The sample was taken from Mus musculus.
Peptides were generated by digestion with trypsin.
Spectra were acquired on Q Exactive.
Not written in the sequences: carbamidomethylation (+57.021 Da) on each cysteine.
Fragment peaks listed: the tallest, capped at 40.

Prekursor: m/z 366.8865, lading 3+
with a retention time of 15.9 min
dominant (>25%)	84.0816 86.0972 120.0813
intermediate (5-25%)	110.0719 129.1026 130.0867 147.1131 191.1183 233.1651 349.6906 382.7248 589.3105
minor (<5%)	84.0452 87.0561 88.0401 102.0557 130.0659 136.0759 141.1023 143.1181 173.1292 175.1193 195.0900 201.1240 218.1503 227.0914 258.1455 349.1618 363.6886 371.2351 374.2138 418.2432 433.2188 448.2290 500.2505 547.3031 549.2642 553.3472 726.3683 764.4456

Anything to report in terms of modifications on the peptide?
The answer is no.

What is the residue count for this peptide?
Residues: 9.

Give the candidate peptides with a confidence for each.
FREVGHLLK
Estimated confidence: 99%

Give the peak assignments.
imm(E-H2O) at 84.05, imm(K-NH3) at 84.08, imm(L/I) at 86.10, imm(E) at 102.06, imm(H) at 110.07, imm(F) at 120.08, y1-H2O at 129.10, y1-NH3 at 130.09, y1 at 147.11, int. GH at 195.09, b6++ at 363.69, b3 at 433.22, b5 at 589.31, b6 at 726.37

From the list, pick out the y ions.
y1.